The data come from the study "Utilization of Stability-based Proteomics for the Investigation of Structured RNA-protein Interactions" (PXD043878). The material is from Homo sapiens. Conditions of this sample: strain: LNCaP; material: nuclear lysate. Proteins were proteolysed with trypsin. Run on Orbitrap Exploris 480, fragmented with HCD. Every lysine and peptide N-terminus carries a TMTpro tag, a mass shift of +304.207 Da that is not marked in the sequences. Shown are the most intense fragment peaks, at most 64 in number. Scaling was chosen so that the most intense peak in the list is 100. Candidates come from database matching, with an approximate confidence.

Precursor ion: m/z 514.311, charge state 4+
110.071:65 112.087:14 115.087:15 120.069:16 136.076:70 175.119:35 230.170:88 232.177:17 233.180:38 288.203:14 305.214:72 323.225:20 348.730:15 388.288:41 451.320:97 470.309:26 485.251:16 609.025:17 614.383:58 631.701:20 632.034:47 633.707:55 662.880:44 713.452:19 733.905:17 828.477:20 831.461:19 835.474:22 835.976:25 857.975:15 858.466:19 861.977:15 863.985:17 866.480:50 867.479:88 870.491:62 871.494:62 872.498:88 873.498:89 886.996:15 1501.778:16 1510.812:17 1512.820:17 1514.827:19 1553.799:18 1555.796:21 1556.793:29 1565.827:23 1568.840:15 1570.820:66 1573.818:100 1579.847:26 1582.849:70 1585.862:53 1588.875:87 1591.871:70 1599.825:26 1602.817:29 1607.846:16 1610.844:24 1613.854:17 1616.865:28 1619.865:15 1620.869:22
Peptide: KTTMRDVYK (prob. 90%)
PTMs: only the fixed ones
Chemical formula: C73[13C]21H159N17[15N]6O24S
Calculated mass: 2053.2176 Da
Explained intensity: 18%
Bonds covered: 5 of 8
From protein: Rab GDP dissociation inhibitor beta (GDI2, P50395)
Location: 165-173
Organism: Homo sapiens
Order not shown by the fragments: K1-T3, M4-R5
Peaks accounted for:
110.071 65 ?
112.087 14 imm. R-NH3
115.087 15 ?
120.069 16 ?
136.076 70 imm. Y
175.119 35 ?
230.170 88 ?
232.177 17 ?
233.180 38 ?
288.203 14 ?
305.214 72 whole tag
323.225 20 ?
348.730 15 ?
388.288 41 ?
451.320 97 y1
470.309 26 b3++
485.251 16 ?
609.025 17 ?
614.383 58 y2
631.701 20 ?
632.034 47 ?
633.707 55 ?
662.880 44 b6-NH3++
713.452 19 y3
733.905 17 ?
828.477 20 y4
831.461 19 ?
835.474 22 ?
835.976 25 ?
857.975 15 ?
858.466 19 ?
861.977 15 ?
863.985 17 ?
866.480 50 ?
867.479 88 ?
870.491 62 ?
871.494 62 ?
872.498 88 ?
873.498 89 ?
886.996 15 ?
1501.778 16 ?
1510.812 17 ?
1512.820 17 ?
1514.827 19 ?
1553.799 18 ?
1555.796 21 ?
1556.793 29 ?
1565.827 23 ?
1568.840 15 ?
1570.820 66 ?
1573.818 100 ?
1579.847 26 ?
1582.849 70 ?
1585.862 53 ?
1588.875 87 ?
1591.871 70 ?
1599.825 26 ?
1602.817 29 ?
1607.846 16 ?
1610.844 24 ?
1613.854 17 ?
1616.865 28 ?
1619.865 15 ?
1620.869 22 ?